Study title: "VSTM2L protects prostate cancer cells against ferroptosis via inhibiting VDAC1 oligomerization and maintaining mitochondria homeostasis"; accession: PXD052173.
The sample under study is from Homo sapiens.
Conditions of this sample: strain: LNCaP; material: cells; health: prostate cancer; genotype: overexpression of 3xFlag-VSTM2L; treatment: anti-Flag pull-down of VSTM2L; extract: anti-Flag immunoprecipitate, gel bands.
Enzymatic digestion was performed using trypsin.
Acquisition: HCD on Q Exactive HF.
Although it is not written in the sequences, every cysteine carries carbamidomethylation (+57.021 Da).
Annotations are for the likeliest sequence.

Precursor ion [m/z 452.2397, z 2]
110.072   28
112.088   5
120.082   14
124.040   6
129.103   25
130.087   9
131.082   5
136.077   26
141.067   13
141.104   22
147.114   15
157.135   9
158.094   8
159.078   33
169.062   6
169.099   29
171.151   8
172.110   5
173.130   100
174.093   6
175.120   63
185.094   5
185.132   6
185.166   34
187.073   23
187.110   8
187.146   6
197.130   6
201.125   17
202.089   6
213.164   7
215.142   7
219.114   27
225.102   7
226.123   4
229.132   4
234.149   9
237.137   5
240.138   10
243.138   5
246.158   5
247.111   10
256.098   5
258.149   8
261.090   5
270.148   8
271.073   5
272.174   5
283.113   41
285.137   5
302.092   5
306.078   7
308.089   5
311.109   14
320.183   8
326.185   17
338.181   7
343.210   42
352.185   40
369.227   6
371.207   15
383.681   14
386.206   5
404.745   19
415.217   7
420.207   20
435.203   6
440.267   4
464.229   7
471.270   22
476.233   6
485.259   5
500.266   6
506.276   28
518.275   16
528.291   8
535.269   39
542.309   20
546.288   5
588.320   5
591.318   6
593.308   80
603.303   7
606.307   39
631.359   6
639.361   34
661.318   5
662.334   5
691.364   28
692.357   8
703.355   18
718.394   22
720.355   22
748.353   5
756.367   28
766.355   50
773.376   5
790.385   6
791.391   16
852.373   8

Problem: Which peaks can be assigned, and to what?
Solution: 175.120 y1 +R, 246.158 y2 +A, 464.229 y4 +AM[Oxidation], 535.269 y5 +A, 606.307 y6 +A, 703.355 y7 +P, 352.185 y7^2, 201.125 b2 +SL, 158.094 y1-NH3, 229.132 y2-NH3, 471.270 y5-CH4SO, 542.309 y6-CH4SO, 639.361 y7-CH4SO, 320.183 y7-CH4SO^2, 173.130 a2, 240.138 int. PAA, 112.088 immonium R-NH3

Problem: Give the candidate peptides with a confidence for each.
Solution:
- SLPAAAM[Oxidation]AR (prob. 99%)

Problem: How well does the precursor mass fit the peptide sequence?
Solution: Error +0.5 ppm vs. calculated m/z 452.2395.

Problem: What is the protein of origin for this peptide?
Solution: Isoform 4 of Splicing factor 1 (SF1, Q15637-4), residues 529 to 537 (not unique: other genes encoding it, 1).